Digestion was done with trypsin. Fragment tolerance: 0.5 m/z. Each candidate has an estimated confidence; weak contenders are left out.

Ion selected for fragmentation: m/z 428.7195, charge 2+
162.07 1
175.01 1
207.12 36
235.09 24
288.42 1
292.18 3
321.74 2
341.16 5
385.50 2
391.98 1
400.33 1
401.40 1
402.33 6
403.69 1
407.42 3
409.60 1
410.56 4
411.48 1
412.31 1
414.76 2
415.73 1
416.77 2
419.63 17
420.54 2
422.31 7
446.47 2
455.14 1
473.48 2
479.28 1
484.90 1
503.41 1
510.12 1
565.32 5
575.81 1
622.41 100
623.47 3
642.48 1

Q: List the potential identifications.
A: SFGYNLR
Confidence: 0.99
Alternatives: none close

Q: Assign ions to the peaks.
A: [(402.33, "y3"), (565.32, "y4"), (622.41, "y5"), (385.50, "y6^2"), (235.09, "b2"), (292.18, "b3"), (207.12, "a2"), (419.63, "parent-H2O^2"), (623.47, "y5 iso1")]

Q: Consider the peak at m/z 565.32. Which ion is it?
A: You are looking at y4 at m/z 565.32, which corresponds to the last 4 residues (YNLR), charge 1+.

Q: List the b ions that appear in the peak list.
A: b2 and b3.